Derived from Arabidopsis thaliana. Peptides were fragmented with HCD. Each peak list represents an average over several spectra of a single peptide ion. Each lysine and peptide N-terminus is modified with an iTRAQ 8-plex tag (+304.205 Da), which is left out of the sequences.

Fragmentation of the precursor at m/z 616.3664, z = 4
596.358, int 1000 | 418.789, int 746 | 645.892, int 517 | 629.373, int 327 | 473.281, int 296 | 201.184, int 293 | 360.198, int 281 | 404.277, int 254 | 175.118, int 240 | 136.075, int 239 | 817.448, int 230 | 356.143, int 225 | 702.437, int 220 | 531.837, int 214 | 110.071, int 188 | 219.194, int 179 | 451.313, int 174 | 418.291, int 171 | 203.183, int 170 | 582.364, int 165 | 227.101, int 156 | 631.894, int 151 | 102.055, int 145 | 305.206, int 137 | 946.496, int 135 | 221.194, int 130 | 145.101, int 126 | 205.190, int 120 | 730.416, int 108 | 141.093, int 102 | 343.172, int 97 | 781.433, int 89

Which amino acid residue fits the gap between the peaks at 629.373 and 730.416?
The difference is 101.043, which corresponds to threonine (T), residue mass 101.048.

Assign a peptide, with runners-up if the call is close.
VKPEEVLIESTGVIGQR
Chance of being right: 99%

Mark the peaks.
  175.12 y1+ +R
  360.20 y3+ +GQ
  473.28 y4+ +I
  629.37 y6+ +GV
  730.42 y7+ +T
  817.45 y8+ +S
  946.50 y9+ +E
  404.28 b1+ +V
  418.79 b2++ +K
  531.84 b4++ +PE
  596.36 b5++ +E
  645.89 b6++ +V
  702.44 b7++ +L
  343.17 y3-NH3+
  227.10 int. PE
  356.14 int. PEE
  102.06 imm E
  305.21 cleaved tag

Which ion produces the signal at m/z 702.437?
For m/z 702.437, the assignment is b7++: the first 7 residues (VKPEEVL), charge 2+.